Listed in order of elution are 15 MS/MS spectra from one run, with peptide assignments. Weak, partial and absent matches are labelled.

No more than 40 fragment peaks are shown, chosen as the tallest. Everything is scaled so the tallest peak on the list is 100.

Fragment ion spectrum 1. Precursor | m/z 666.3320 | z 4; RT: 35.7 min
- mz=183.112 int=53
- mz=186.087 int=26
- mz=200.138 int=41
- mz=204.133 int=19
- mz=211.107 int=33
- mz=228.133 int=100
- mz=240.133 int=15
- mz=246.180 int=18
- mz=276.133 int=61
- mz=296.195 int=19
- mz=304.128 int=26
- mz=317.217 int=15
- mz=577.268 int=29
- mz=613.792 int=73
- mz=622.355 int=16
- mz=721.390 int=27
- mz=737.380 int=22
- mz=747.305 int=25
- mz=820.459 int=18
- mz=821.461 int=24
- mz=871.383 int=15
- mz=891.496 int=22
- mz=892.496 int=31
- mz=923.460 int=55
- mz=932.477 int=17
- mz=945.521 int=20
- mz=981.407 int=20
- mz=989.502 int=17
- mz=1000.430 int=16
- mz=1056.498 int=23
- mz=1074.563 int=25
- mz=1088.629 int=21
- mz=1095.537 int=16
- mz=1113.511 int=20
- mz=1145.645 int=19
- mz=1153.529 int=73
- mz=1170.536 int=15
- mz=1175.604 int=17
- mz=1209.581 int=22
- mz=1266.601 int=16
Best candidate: LNLEDND[Carbamidomethyl]RDVVINYNNDKTNVK, 10%; LNLED[Carbamidomethyl]NDRDVVINYNNDKTNVK, 10%; LNLE[Carbamidomethyl]DNDRDVVINYNNDKTNVK, 10%; LNLEDNDRD[Carbamidomethyl]VVINYNNDKTNVK, 10%; something unlisted, 60%
Matched peaks for the first candidate: y2 246.180, y8 932.477, y9 1095.537, y10 1209.581, b2 228.133, b7 871.383, y21-NH3++ 1266.601, b2-NH3 211.107, a2 200.138

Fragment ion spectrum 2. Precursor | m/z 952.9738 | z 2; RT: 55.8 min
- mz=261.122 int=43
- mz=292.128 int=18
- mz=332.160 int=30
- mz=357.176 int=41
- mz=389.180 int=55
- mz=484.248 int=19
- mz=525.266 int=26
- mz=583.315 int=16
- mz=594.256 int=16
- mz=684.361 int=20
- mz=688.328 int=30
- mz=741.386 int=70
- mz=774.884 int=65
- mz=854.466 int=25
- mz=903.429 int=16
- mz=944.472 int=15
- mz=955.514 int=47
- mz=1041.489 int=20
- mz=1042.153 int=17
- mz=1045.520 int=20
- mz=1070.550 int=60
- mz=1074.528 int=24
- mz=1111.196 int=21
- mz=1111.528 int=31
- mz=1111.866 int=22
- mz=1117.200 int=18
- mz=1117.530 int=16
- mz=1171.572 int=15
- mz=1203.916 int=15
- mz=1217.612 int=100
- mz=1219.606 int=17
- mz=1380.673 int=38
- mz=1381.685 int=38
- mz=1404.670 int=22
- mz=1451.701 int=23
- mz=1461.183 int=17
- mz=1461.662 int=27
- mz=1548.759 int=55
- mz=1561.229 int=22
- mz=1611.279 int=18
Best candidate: LAGDPAYFDTLGTVH[Oxidation]SPK, 60%; LAGDPAYFDTLGTVHSP[Oxidation]K, 10%; something unlisted, 30%
Matched peaks for the first candidate: y4 484.248, y5 583.315, y6 684.361, y7 741.386, y8 854.466, y9 955.514, y10 1070.550, y11 1217.612, y12 1380.673, y13 1451.701, y14 1548.759, y14++ 774.884, b4 357.176, b6 525.266, b7 688.328, int PAY 332.160, int PAYFD 594.256, y12 iso1 1381.685

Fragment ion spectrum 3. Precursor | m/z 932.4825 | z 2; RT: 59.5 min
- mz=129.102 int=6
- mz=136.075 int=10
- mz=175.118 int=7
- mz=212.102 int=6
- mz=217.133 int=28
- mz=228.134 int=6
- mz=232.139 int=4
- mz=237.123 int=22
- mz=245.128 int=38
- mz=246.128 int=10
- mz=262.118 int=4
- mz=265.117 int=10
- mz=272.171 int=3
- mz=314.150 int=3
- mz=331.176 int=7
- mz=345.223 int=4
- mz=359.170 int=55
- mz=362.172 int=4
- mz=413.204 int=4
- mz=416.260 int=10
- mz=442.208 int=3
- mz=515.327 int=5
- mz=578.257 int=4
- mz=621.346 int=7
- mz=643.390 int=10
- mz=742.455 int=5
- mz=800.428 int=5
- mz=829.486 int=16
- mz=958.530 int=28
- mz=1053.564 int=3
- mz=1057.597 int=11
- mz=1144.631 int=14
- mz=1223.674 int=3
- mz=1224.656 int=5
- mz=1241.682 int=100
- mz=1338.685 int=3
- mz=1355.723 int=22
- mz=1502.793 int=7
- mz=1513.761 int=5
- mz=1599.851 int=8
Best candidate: unassigned

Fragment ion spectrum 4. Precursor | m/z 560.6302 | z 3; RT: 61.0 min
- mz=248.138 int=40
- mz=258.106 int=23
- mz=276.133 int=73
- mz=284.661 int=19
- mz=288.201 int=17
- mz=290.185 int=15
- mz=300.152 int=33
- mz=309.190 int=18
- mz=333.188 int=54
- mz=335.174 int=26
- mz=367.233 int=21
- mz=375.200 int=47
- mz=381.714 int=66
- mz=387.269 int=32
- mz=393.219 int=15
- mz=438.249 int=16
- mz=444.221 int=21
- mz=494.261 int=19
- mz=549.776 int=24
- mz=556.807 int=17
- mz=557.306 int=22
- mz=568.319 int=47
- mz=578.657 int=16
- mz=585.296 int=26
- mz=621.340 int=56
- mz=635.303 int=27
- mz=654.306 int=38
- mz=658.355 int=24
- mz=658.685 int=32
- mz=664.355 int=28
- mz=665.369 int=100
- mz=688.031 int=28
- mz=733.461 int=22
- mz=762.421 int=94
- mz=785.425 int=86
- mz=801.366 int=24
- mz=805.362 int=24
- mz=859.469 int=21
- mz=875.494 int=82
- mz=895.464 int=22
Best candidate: [Carbamidomethyl]-FAVSLDDLPPPQAPR, 35%; something unlisted, 65%
Matched peaks: y5 568.319, y5++ 284.661, y6 665.369, y6++ 333.188, y7 762.421, y7++ 381.714, b2 276.133, b3 375.200, b7 805.362, b4-H2O 444.221, b5-H2O 557.306, a2 248.138

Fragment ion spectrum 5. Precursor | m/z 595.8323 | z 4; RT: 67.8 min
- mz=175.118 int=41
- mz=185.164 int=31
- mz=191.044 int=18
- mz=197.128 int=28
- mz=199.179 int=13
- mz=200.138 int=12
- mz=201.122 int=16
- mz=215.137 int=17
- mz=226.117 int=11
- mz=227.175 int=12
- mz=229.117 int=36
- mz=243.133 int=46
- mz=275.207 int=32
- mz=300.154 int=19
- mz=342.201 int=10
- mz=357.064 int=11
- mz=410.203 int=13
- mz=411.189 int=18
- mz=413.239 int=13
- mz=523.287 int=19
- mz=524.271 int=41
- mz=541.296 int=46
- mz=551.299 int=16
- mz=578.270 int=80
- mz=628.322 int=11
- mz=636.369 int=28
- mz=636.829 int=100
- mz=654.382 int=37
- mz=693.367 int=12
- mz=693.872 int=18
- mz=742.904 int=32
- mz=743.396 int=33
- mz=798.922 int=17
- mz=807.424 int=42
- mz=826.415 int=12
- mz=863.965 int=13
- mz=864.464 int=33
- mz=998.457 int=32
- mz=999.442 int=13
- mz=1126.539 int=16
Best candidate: QLADLIIEVLPTRLD[Carbamidomethyl]QDDKK, 15%; QLADLIIEVLPTRLDQD[Carbamidomethyl]DKK, 15%; QLADLIIEVLPTRLDQDD[Carbamidomethyl]KK, 10%; something unlisted, 60%
Matched peaks for the first candidate: y2 275.207, y10++ 636.829, y11++ 693.367, y12++ 742.904, y13++ 807.424, y14++ 863.965, b5 541.296, b6 654.382, b4-H2O 410.203, b4-NH3 411.189, b5-H2O 523.287, b5-NH3 524.271, b6-H2O 636.369, int LI-CO 199.179, int DL-CO 201.122, int IE-CO 215.137, int LI 227.175, int DL 229.117, int IE 243.133, int LAD 300.154, int DLI 342.201, int LADL 413.239, y11++ iso1 693.872

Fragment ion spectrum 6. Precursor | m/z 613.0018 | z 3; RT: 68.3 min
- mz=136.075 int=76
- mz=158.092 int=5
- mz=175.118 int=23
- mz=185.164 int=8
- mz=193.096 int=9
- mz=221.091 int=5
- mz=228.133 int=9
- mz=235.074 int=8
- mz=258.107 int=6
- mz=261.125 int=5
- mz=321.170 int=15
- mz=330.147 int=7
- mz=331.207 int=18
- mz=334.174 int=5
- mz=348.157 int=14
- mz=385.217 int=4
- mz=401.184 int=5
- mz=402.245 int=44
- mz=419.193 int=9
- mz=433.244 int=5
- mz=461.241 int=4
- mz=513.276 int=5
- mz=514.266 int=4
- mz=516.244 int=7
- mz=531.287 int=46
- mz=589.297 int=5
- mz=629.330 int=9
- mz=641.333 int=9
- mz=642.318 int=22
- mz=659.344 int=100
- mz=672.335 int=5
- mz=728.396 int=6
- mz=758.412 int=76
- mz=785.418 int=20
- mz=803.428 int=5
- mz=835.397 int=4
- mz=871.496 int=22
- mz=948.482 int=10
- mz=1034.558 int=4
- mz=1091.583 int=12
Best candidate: ISM[Dioxidation]LAVVGYLVQEAGVR, 85%; something unlisted, 15%
Matched peaks: y1 175.118, y3 331.207, y4 402.245, y5 531.287, y6 659.344, y7 758.412, y8 871.496, y9 1034.558, y10 1091.583, b8 803.428, y1-NH3 158.092, y4-NH3 385.217, y5-H2O 513.276, y6-H2O 641.333, y6-NH3 642.318, y6-H2O++ 321.170, b6-H2O 629.330, b7-H2O 728.396, b8-H2O 785.418, b9-H2O 948.482, int GY-CO 193.096, int GY 221.091, int VQ 228.133, int QE 258.107, int GYL 334.174, int M[Dioxidation]LA 348.157, int VGYL 433.244, Imm-Y 136.075

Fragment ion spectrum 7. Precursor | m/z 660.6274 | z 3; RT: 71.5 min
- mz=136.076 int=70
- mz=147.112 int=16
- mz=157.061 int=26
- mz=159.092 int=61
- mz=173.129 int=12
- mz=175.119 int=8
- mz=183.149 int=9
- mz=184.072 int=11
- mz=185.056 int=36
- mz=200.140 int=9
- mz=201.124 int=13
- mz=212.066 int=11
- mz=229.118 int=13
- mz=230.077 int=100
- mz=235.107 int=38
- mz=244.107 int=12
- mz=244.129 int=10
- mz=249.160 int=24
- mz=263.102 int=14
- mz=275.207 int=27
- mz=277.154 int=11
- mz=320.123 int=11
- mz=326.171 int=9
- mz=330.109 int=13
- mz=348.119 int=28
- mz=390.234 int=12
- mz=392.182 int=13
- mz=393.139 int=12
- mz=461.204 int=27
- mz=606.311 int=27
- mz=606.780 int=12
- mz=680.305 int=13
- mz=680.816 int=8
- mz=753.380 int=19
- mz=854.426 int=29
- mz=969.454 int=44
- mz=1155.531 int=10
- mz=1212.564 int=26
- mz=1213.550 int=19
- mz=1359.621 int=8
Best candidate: NN[Deamidated]YLDFGWDTFSEDKK, 60%; N[Deamidated]NYLDFGWDTFSEDKK, 35%
Matched peaks for the first candidate: y1 147.112, y2 275.207, y3 390.234, y5 606.311, y6 753.380, y7 854.426, y8 969.454, y9 1155.531, y10 1212.564, y10++ 606.780, y11 1359.621, y11++ 680.305, b2 230.077, b3 393.139, b2-H2O 212.066, int LD-CO 201.124, int LD 229.118, int FS 235.107, int GW 244.107, int DK 244.129, int YL-CO 249.160, int DF 263.102, int YL 277.154, int DFG 320.123, int N[Deamidated]YL 392.182, Imm-Y 136.076, Imm-W 159.092

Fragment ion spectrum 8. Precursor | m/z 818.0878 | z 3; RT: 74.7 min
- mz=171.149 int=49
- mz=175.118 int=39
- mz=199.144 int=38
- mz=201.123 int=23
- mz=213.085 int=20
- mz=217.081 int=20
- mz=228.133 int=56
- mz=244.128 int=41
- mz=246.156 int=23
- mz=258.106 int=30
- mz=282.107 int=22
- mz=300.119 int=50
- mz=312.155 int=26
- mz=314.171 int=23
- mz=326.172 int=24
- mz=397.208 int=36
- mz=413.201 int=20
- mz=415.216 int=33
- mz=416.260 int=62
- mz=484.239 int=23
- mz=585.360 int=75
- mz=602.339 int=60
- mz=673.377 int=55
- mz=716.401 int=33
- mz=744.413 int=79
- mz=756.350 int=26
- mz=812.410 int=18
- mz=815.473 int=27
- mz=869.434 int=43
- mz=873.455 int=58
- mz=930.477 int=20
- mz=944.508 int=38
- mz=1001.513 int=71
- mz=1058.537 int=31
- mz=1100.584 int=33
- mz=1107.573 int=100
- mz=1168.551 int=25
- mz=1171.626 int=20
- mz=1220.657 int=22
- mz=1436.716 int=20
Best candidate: INVEQD[Carbamidomethyl]LPSDLAVQEAAWGLAR, 35%; INVE[Carbamidomethyl]QDLPSDLAVQEAAWGLAR, 35%; something unlisted, 30%
Matched peaks for the first candidate: y1 175.118, y2 246.156, y4 416.260, y5 602.339, y6 673.377, y7 744.413, y8 873.455, y9 1001.513, y10 1100.584, y11 1171.626, b2 228.133, b6 756.350, b7 869.434, b10 1168.551, parent-NH3+++ 812.410, int EQ 258.106, int PSD-H2O 282.107, int PSD 300.119, int LPSD 413.201, int PSDLA 484.239

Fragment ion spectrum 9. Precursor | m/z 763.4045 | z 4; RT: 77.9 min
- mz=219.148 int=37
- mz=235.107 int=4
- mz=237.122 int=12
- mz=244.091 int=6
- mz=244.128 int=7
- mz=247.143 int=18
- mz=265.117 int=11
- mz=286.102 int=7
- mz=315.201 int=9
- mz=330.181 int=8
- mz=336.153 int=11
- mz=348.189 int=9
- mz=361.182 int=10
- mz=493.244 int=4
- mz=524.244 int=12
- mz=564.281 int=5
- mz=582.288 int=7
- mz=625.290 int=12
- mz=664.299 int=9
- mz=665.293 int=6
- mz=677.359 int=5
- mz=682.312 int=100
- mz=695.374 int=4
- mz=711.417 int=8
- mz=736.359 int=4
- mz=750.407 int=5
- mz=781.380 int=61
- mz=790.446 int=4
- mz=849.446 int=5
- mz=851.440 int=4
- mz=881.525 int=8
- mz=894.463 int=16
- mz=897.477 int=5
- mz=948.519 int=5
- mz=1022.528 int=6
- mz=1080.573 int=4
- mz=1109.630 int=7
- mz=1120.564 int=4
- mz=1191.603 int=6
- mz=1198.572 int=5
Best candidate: FVTYALTAVALQH[Carbamidomethyl]LGLGTDQLVGTYGER, 25%; FVTYALTAVALQHLGLGTD[Carbamidomethyl]QLVGTYGER, 10%; something unlisted, 65%
Matched peaks for the first candidate: y3 361.182, y4 524.244, y5 625.290, y6 682.312, y7 781.380, y8 894.463, y9 1022.528, b2 247.143, b3 348.189, b5 582.288, b6 695.374, y6-H2O 664.299, b3-H2O 330.181, b4-H2O 493.244, b5-H2O 564.281, b6-H2O 677.359, b8-H2O 849.446, b9-H2O 948.519, a2 219.148, int YA 235.107, int TY-CO 237.122, int DQ 244.091, int TY 265.117, int TYA 336.153

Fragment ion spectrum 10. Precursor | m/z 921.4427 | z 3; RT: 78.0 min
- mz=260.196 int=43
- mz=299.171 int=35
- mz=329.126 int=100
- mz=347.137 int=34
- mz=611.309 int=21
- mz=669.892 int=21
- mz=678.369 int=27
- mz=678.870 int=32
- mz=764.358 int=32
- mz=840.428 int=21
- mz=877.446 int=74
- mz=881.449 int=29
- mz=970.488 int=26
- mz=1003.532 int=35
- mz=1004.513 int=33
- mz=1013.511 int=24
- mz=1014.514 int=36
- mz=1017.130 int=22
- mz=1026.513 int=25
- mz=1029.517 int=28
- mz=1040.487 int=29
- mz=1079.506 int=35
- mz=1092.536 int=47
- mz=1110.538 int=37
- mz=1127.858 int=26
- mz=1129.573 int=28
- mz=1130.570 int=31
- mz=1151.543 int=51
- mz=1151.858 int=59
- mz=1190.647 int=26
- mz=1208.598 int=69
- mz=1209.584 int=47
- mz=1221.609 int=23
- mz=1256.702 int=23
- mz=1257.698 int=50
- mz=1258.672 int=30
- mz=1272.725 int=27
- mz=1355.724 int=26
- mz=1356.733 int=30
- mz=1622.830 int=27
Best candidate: C[Carbamidomethyl]SVPVYTFEGFLDLGKD[Carbamidomethyl]VSDTDLK, 10%; C[Carbamidomethyl]SVPVYTFEGFLDLGKDVSD[Carbamidomethyl]TDLK, 10%; C[Carbamidomethyl]SVPVYTFEGFLDLGKDVSDTD[Carbamidomethyl]LK, 10%; C[Carbamidomethyl]SVPVYTFEGFLD[Carbamidomethyl]LGKDVSDTDLK, 5%; something unlisted, 65%
Matched peaks for the first candidate: y2 260.196, y14 1622.830, y15++ 840.428, y19++ 1110.538, y21++ 1208.598, b3 347.137, b3-H2O 329.126

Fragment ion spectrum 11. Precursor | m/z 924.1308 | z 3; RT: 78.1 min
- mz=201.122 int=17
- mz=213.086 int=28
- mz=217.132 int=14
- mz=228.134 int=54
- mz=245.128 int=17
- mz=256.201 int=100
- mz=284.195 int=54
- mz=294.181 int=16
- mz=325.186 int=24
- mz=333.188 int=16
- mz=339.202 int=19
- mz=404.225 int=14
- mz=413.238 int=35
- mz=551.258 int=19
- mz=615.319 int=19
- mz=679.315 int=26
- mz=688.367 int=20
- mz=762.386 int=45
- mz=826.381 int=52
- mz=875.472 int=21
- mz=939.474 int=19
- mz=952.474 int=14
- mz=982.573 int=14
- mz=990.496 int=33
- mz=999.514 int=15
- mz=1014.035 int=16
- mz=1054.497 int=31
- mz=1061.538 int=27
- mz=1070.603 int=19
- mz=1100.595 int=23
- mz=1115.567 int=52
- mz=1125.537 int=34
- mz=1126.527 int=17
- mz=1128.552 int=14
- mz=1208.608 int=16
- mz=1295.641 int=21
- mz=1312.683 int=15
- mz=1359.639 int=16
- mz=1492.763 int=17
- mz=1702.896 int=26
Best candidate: [Carbamidomethyl]-LLEPVKESFPDVSFADIFQM[Oxidation]ASAR, 65%; something unlisted, 35%
Matched peaks: y3 333.188, y4 404.225, y5 551.258, y6 679.315, y7 826.381, y8 939.474, y9 1054.497, y10 1125.537, y12 1359.639, b2 284.195, b3 413.238, b9 1100.595, b11 1312.683, y6-CH4SO 615.319, y7-CH4SO 762.386, y8-CH4SO 875.472, y9-CH4SO 990.496, y10-CH4SO 1061.538, y11-CH4SO 1208.608, b11-NH3 1295.641, a2 256.201, int PD 213.086, int FP-CO 217.132, int FP 245.128, int PVKESF 688.367

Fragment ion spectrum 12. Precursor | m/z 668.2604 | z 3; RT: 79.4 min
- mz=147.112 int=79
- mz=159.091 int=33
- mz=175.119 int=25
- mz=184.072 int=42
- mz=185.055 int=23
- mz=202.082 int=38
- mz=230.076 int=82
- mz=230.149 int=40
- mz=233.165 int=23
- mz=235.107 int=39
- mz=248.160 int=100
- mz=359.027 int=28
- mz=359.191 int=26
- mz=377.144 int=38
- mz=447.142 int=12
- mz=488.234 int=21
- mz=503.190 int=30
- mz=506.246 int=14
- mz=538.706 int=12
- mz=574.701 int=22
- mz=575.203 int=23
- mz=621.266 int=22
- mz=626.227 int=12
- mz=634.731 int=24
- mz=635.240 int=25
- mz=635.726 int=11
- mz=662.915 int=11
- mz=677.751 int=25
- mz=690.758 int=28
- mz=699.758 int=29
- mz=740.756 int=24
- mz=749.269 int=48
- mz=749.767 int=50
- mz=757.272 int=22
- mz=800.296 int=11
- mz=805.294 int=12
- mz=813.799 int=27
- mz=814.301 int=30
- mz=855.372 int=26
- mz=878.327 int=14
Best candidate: NDFIDFGWDSFDEETK plus a calcium ion in place of two protons (+37.947 Da), site not determined, 90%
Matched peaks: y1 147.112, y2 248.160, y4 506.246, y5 621.266, y7 855.372, y10++ 626.227, y11++ 699.758, y12++ 757.272, b2 230.076, b3 377.144, y2-H2O 230.149, y3-H2O 359.191, y4-H2O 488.234, y11-H2O++ 690.758, y13-NH3++ 805.294, a2 202.082, int SF 235.107, Imm-W 159.091

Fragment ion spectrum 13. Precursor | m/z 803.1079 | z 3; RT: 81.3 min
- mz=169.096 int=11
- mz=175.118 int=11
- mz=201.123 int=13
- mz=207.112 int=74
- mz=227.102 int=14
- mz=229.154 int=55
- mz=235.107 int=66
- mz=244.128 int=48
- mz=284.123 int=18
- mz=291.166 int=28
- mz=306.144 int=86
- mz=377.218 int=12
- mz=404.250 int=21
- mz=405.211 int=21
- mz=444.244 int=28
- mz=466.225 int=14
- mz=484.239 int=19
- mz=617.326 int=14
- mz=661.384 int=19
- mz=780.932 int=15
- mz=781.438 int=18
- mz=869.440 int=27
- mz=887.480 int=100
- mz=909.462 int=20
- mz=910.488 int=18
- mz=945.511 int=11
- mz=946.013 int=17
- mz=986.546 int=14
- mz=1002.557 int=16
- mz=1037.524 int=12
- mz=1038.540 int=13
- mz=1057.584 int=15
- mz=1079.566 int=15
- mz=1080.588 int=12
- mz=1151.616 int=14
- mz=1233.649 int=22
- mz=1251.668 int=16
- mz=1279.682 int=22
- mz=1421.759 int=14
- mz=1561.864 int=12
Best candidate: SFAVLTLDPALTVAVPEGTVISGK plus a sodium ion in place of a proton (+21.982 Da), site not determined, 90%
Matched peaks: y3 291.166, y4 404.250, y7 661.384, y9 887.480, y9++ 444.244, y10 986.546, y11 1057.584, y19++ 945.511, b2 235.107, b3 306.144, b4 405.211, b8 869.440, b10 1037.524, b14 1421.759, b12-H2O 1233.649, a2 207.112, a4 377.218, int PA 169.096, int TV 201.123, int PE 227.102, int PEG 284.123, int PEGTV 484.239, y19++ iso1 946.013

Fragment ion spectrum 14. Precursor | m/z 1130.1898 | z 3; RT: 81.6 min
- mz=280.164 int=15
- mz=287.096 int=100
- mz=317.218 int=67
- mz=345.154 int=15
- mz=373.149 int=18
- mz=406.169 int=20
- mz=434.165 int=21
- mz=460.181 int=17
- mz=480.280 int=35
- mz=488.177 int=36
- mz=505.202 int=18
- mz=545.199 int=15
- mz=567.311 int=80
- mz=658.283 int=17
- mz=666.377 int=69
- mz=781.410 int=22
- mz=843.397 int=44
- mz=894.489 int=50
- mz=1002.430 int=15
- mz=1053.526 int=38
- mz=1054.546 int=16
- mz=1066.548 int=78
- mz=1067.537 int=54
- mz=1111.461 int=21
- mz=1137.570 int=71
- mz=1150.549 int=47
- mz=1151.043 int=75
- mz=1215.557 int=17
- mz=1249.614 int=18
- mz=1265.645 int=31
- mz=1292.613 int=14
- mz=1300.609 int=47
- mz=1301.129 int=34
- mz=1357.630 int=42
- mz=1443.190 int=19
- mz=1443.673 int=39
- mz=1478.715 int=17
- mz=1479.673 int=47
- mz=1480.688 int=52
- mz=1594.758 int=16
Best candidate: DGNFAGLDGLEPTVAWENSQQAGDLDVSYGIK with a sodium ion in place of a proton (+21.982 Da) (unlocalised), 90%
Matched peaks: y3 317.218, y4 480.280, y5 567.311, y6 666.377, y7 781.410, y8 894.489, y10 1066.548, y11 1137.570, y12 1265.645, y15 1594.758, y25++ 1357.630, b3 287.096, b4 434.165, b5 505.202, b11 1111.461, b15 1479.673, b5-NH3 488.177, b6-NH3 545.199, b7-NH3 658.283, a4 406.169, b15 iso1 1480.688

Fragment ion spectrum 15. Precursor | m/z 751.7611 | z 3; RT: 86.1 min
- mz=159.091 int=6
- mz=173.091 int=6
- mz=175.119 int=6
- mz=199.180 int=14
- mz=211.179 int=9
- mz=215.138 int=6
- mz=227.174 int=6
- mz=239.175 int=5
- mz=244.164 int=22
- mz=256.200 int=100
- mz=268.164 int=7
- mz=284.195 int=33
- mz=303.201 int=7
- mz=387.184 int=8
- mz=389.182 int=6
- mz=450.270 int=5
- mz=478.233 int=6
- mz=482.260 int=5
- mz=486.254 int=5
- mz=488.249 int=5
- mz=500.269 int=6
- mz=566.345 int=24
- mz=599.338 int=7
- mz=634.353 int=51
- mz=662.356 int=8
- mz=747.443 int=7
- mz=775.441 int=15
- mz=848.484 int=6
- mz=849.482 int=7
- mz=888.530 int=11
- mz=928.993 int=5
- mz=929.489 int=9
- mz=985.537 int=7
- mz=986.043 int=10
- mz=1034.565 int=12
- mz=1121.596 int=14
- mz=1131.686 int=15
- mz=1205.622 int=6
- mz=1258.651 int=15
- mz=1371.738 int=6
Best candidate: [Carbamidomethyl]-LLITAVDVLHSWTIPSFGVK, 65%; something unlisted, 35%
Matched peaks: y3 303.201, y4 450.270, y6 634.353, y7 747.443, y8 848.484, y9 1034.565, y10 1121.596, y11 1258.651, y12 1371.738, y17++ 928.993, y18++ 985.537, b2 284.195, a2 256.200, int TA 173.091, int LI-CO 199.180, int IT 215.138, int LI 227.174, int TAVD 387.184, int PSFG 389.182, int SWTI 488.249, Imm-W 159.091, y17++ iso1 929.489, y18++ iso1 986.043

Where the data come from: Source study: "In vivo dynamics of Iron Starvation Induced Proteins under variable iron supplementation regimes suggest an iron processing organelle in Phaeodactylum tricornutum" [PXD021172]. Taxon: Phaeodactylum tricornutum. Protein cleavage by trypsin. The mass spectrometer used for acquisition was Q Exactive Plus.